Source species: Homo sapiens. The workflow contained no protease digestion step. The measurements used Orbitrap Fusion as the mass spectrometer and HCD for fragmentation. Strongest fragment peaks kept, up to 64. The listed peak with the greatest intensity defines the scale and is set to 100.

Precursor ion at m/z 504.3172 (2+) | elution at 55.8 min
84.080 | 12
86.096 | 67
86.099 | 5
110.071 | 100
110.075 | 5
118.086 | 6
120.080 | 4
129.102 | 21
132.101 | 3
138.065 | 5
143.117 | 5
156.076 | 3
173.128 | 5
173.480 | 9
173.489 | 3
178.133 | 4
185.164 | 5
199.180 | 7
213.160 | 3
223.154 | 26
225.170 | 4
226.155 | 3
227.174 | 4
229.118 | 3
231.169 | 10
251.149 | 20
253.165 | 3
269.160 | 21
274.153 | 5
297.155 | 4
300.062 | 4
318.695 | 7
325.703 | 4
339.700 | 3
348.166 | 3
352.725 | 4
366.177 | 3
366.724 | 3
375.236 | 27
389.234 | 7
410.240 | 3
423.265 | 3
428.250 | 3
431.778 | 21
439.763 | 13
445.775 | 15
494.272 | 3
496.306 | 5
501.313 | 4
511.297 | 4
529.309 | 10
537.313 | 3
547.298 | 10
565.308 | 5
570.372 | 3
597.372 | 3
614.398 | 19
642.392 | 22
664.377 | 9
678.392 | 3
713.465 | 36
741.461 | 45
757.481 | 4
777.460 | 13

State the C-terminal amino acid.
Valine, written V.

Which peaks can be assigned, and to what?
imm. K-NH3 at 84.080 | imm. L/I at 86.096 | imm. H at 110.071 | y1 at 118.086 | int(LL-CO) at 199.180 | y2-H2O at 213.160 | a2 at 223.154 | int(LL) at 227.174 | int(ID) at 229.118 | y2 at 231.169 | b2 at 251.149 | b5-H2O++ at 274.153 | b3-H2O at 348.166 | b3 at 366.177 | b7++ at 389.234 | int(IDKA) at 428.250 | b8++ at 445.775 | b4 at 494.272 | a5 at 537.313 | b5-H2O at 547.298 | b5 at 565.308 | b6 at 664.377 | y7 at 757.481 | b7 at 777.460

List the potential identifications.
HIDKAVLLV
Assignment confidence: firm, 99%

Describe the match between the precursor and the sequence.
Referenced to the computed m/z of 504.3160, the error is +2.3 ppm.

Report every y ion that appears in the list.
y1, y2 and y7.